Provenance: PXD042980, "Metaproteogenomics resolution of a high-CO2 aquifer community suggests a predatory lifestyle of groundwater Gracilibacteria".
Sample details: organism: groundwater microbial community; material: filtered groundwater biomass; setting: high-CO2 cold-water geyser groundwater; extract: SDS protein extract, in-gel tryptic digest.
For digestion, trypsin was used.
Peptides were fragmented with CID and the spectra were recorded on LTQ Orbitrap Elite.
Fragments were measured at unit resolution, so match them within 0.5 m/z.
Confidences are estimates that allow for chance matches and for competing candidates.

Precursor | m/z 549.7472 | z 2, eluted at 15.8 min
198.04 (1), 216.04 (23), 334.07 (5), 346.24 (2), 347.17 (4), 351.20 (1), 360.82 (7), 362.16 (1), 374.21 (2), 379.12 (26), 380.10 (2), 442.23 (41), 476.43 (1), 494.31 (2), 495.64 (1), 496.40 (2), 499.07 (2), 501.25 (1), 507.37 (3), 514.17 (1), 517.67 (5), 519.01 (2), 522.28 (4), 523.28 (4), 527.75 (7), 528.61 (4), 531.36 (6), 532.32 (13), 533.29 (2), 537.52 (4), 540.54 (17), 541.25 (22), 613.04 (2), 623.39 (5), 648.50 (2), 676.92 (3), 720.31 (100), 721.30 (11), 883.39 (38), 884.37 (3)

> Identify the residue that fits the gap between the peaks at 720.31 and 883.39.
The distance between the peaks is 163.08, which fits the residue mass of tyrosine (Y), 163.06.

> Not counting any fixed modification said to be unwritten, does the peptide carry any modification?
Yes. What should be reported: oxidation on M6.

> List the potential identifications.
TNYPEM(ox)TAR (0.99)

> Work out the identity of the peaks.
720.31 (y6), 442.23 (y7++), 883.39 (y7), 379.12 (b3), 216.04 (b2), 540.54 (precursor-H2O++), 721.30 (y6 isotope), 360.82 (y6++), 623.39 (y5), 347.17 (y3), 884.37 (y7 isotope), 380.10 (b3 isotope)

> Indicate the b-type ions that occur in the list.
b2 and b3.

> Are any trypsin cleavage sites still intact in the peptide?
There are none.

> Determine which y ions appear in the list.
y3, y5, y6 and y7.